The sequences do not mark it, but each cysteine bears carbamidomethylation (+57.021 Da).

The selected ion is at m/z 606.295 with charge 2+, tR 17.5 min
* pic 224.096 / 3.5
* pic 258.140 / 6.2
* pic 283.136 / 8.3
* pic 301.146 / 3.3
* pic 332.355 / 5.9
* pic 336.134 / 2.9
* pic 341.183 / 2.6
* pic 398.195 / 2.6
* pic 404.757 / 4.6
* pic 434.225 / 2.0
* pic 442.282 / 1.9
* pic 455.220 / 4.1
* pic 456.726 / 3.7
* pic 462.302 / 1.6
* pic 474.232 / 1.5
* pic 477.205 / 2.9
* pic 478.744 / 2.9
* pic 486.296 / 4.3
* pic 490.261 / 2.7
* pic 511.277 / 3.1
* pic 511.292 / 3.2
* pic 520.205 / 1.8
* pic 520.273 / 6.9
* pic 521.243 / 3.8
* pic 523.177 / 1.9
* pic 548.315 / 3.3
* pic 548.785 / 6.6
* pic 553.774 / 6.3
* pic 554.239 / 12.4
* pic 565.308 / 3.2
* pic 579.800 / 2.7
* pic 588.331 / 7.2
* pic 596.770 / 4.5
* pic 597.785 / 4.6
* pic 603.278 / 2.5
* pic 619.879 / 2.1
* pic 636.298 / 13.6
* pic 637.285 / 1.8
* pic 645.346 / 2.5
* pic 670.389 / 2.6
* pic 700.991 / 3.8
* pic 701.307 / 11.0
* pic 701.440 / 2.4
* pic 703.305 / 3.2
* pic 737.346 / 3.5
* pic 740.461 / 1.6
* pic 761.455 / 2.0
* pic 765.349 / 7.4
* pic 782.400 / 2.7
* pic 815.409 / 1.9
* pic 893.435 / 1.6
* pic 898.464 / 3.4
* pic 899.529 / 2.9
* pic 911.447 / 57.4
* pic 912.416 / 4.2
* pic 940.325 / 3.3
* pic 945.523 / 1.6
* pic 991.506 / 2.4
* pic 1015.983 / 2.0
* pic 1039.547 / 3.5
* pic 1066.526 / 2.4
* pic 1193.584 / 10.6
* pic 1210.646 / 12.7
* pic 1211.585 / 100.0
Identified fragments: 554.239 y4; 701.307 y5; 911.447 y7; 1039.547 y8; 520.273 y8^2+; 548.785 y9^2+; 301.146 b3; 398.195 b4; 511.292 b5; 258.140 y2-H2O; 893.435 y7-H2O; 511.277 y8-H2O^2+; 283.136 b3-H2O; 597.785 precursor-NH3^2+; 1211.585 precursor; 636.298 int(PLFYD)
Proposed peptide: DGKPLFYDEK
How sure: 0.99
Mods: none
Molecular formula: C56H82N12O18
Calculated monoisotopic mass: 1210.5870 Da
Bonds covered: 6 of 9
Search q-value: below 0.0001
Neutral mass: 1210.575 Da
Stretches of unproven order: Y7-K10

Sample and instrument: The proteins underwent trypsin digestion.